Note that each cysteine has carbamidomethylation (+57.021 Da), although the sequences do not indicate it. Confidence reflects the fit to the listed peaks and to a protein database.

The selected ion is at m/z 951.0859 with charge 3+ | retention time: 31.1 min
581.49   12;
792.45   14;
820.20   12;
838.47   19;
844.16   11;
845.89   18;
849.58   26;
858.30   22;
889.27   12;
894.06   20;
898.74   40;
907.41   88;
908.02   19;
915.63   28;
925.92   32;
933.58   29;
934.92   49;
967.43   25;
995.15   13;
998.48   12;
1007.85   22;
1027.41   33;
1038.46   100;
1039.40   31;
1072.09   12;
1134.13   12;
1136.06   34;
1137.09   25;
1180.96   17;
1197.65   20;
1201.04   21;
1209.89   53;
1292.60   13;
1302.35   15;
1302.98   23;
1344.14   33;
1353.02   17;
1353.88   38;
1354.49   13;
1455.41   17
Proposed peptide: TNEIQNVAMHDGEM(ox)QVAEEQM(ox)WTK - leaning, 80% or TNEIQNVAM(ox)HDGEMQVAEEQM(ox)WTK - doubtful, 20%
Localization is not certain.
Taxon: Trypanosoma brucei
Fragment assignments (best match): 581.49 -> y4; 838.47 -> y6; 858.30 -> b15²⁺; 907.41 -> b16²⁺; 925.92 -> y15²⁺; 967.43 -> y7; 998.48 -> b18-H2O²⁺; 1007.85 -> b18²⁺; 1027.41 -> y17²⁺; 1038.46 -> y8; 1039.40 -> y8+i; 1072.09 -> b19²⁺; 1136.06 -> b20²⁺; 1197.65 -> y20²⁺; 1209.89 -> b21²⁺; 1292.60 -> b12-H2O; 1302.98 -> b22²⁺; 1344.14 -> b23-H2O²⁺; 1353.02 -> b23²⁺

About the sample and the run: The biological material was derived from Trypanosoma brucei. The sample: material: cell lysate; treatment: affinity pull-down with TbUMSBP2 bait; extract: high-salt eluate, SDS-PAGE gel band, tryptic digest. Enzymatic digestion was performed using trypsin. Instrument = LTQ Orbitrap; fragmentation = CID. Fragment tolerance: 0.5 m/z.